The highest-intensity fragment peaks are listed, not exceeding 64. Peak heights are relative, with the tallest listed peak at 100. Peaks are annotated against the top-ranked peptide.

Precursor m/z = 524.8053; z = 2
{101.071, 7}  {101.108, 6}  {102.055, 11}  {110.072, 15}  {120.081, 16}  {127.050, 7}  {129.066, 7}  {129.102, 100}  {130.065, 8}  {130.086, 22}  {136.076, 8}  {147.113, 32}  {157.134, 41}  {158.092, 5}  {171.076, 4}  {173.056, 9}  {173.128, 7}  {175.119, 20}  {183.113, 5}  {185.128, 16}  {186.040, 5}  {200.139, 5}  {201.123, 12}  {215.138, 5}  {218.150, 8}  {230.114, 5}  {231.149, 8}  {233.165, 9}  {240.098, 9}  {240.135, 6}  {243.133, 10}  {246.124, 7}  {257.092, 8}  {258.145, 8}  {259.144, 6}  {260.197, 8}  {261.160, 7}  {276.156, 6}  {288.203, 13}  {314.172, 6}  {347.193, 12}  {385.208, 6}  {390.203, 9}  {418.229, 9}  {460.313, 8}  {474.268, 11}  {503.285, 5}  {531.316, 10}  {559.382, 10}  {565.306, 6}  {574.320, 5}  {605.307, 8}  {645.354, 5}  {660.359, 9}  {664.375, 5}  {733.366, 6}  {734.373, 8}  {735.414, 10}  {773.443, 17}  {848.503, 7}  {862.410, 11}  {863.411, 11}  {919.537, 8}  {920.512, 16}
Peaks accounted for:
147.113: y1 +K
276.156: y2 +E
347.193: y3 +A
418.229: y4 +A
531.316: y5 +L
660.359: y6 +E
920.512: y8 +FI
129.102: y1-H2O
130.086: y1-NH3
258.145: y2-H2O
259.144: b2-NH3
101.108: a1
314.172: int ELA
385.208: int ELAA
390.203: int FIE
503.285: int FIEL
102.055: imm(E)
120.081: imm(F)
Best hit: KFIELAAEK
Probability: 99%
Modifications: none | Calculated mass: 1047.5964 Da | Precursor mass error: -0.4 ppm | Species: Neurospora crassa | Order not fixed by the main ion series: F2-I3

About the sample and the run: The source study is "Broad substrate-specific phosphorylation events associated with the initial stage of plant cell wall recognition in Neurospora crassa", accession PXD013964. Species sampled: Neurospora crassa. The digestion used trypsin. Tandem mass spectra were obtained on Q Exactive.